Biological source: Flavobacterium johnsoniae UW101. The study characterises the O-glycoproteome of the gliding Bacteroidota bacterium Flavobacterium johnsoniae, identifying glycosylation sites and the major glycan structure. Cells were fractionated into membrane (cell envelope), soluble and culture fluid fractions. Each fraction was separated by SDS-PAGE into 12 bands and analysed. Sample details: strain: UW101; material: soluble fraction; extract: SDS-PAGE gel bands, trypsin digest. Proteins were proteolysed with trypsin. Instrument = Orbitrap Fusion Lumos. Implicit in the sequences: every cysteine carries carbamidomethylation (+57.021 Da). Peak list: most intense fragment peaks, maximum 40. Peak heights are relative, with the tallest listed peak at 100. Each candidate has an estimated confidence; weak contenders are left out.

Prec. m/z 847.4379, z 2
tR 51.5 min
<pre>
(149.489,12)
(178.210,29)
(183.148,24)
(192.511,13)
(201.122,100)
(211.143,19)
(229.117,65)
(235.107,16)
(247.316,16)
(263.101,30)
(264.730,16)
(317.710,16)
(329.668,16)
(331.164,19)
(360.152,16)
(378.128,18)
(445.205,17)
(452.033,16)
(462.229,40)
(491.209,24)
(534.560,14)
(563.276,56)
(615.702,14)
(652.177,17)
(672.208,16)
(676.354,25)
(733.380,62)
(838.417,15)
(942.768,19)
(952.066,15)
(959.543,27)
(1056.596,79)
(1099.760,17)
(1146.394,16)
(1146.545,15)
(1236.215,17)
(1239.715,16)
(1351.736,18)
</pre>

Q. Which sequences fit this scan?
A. DLFDFPIIGLTGSNGK (99%)

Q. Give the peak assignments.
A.
m/z 201.122: a2
m/z 1056.596: y11
m/z 229.117: b2
m/z 733.380: y8
m/z 563.276: y6
m/z 462.229: y5
m/z 263.101: int FD
m/z 959.543: y10
m/z 676.354: y7
m/z 183.148: int PI-CO
m/z 491.209: b4
m/z 211.143: int PI
m/z 445.205: y5-NH3
m/z 360.152: int DFP
m/z 235.107: int FD-CO
m/z 838.417: p-H2O++